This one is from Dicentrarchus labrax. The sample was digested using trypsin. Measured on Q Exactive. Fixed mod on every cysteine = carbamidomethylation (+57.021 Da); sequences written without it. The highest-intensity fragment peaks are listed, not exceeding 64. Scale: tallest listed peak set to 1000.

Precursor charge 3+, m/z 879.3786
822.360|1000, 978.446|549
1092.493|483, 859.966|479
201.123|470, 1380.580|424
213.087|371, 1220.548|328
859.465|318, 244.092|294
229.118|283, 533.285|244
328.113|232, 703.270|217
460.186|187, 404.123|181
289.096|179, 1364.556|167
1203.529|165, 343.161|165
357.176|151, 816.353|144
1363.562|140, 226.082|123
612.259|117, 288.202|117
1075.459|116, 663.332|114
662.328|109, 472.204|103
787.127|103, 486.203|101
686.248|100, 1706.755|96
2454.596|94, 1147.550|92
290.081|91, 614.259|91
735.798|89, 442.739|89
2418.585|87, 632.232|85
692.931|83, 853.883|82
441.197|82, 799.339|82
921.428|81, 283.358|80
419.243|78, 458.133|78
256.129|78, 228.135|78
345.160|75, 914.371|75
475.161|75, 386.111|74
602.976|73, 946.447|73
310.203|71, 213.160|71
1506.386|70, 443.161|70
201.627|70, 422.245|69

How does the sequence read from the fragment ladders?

The precursor is at m/z 879.3786, its charge is 3+, and its neutral mass is 2635.114 Da.

Beginning at water plus a proton (19.018), read the y ions from the C-terminus:
y2 288.202: +269.184 = a mass that would fit L/I + R
y3 419.243: +131.041 = M
y4 533.285: +114.042 = N
y5 662.328: +129.043 = E
y6 822.360: +160.032 = C(+57.02)
y7 921.428: +99.068 = V
y8 978.446: +57.018 = G
y9 1092.493: +114.047 = N
y10 1220.548: +128.055 = Q
y11 1380.580: +160.032 = C(+57.02)
The gap from the last y ion to the whole peptide (MH+) is 1255.54, which corresponds to an unassigned stretch

b series from the N-terminal end, starting value H+ (1.007):
b2 229.118: +228.111 = a mass that would fit D + L/I, or E + V, or M + P
b3 343.161: +114.043 = N
b4 472.204: +129.043 = E
b5 632.232: +160.028 = C(+57.02)
b6 703.270: +71.038 = A
b7 816.353: +113.083 = L/I

Given the precursor mass, the b ion at 816.353 and the y ion at 1380.580 break bonds that are 440.20 apart: an unassigned stretch

The steps fix (228.111 Da)NECAL(440.20 Da)CQNGVCENM(269.184 Da), where a mass stands for residues that they leave open. L is written for L/I.

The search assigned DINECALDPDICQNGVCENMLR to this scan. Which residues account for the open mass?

The gap of 228.111 is DI, calculated 228.111.
The gap of 440.20 is DPDI, calculated 440.191.
The gap of 269.184 is LR, calculated 269.185.
Peptide mass: 2635.113 Da (calculated).

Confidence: 0.99
Annotation:
a2	201.123
internal DP	213.087
internal NE-H2O	226.082
internal IN	228.135
b2	229.118
internal NE	244.092
y2	288.202
internal CQ	289.096
internal EC	290.081
internal DPD	328.113
b3	343.161
internal CAL	345.160
internal INE	357.176
internal NEC-H2O	386.111
internal NEC	404.123
y3	419.243
internal LDPD	441.197
internal CALD	460.186
b4	472.204
internal NECA	475.161
internal PDIC	486.203
y4	533.285
internal PDICQ	614.259
b5	632.232
y5	662.328
b6-NH3	686.248
b6	703.270
b7	816.353
y6	822.360
y7	921.428
y8	978.446
y9-NH3	1075.459
y9	1092.493
y10-NH3	1203.529
y10	1220.548
y11-NH3	1363.562
y11-NH3 iso1	1364.556
y11	1380.580